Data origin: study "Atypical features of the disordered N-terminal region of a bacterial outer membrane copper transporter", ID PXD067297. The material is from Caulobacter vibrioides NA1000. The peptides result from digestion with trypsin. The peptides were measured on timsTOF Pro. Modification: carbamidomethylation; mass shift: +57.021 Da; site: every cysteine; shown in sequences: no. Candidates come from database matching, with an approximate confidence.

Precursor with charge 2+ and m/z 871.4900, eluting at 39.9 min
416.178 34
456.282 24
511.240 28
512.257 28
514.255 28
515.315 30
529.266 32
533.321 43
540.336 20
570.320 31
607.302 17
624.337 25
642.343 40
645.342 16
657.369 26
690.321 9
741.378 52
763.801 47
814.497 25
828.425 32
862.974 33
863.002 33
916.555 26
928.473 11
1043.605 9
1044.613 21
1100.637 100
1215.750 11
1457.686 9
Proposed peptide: ADQTLIGQTVTVTGPLK (confidence 90%)
Calculated mass: 1740.9622 Da
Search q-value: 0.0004
Organism: Caulobacter vibrioides
Measured neutral mass: 1740.965 Da
Identified fragments: 416.178 b4, 456.282 internal QTLI, 515.315 y5, 529.266 b5, 624.337 b6-H2O, 642.343 b6, 814.497 y8, 862.974 prec-NH3++, 928.473 b9, 1043.605 y10, 1100.637 y11